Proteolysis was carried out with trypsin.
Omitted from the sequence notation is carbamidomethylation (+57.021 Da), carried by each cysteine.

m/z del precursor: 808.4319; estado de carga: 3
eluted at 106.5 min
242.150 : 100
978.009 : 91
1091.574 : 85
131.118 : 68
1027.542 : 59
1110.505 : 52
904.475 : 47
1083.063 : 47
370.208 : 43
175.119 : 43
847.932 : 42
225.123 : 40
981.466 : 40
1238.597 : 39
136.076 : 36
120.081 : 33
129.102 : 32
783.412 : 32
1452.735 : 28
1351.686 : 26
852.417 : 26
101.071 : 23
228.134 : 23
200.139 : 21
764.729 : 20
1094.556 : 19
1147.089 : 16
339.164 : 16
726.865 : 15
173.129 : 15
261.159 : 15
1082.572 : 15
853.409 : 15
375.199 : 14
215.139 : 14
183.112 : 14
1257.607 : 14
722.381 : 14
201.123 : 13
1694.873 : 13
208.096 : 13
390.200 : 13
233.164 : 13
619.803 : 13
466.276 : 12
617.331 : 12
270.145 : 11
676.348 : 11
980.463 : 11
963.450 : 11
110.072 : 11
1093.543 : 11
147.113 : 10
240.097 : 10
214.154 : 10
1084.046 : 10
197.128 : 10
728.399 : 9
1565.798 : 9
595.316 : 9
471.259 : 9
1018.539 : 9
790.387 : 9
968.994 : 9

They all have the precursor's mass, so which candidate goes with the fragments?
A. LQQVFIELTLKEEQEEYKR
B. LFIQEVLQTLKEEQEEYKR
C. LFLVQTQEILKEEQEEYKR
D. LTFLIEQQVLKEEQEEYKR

A, LQQVFIELTLKEEQEEYKR. Matched b and y ions: 22 for A, 13 for B, 11 for C and 11 for D.

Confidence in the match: confident, 99%
Peak assignments: immonium Q (101.071); immonium F (120.081); immonium Y (136.076); y1 (175.119); internal LT-H2O (197.128); internal QV-CO (200.139); a2 (214.154); internal LT (215.139); b2-NH3 (225.123); internal QV (228.134); internal FI-CO (233.164); b2 (242.150); internal FI (261.159); b3 (370.208); internal QVF (375.199); internal FIE (390.200); y3 (466.276); y4 (595.316); y9(2+) (619.803); y10(2+) (676.348); y11(2+) (726.865); y12(2+) (783.412); y13(2+) (847.932); y6 (852.417); y14(2+) (904.475); y7-H2O (963.450); y15-H2O(2+) (968.994); y15(2+) (978.009); y7 (981.466); y16-H2O(2+) (1018.539); y16(2+) (1027.542); y17-H2O(2+) (1082.572); y17-NH3(2+) (1083.063); y17(2+) (1091.574); y8 (1110.505); y18-NH3(2+) (1147.089); y9 (1238.597); y10 (1351.686); y11 (1452.735); y12 (1565.798); y13 (1694.873)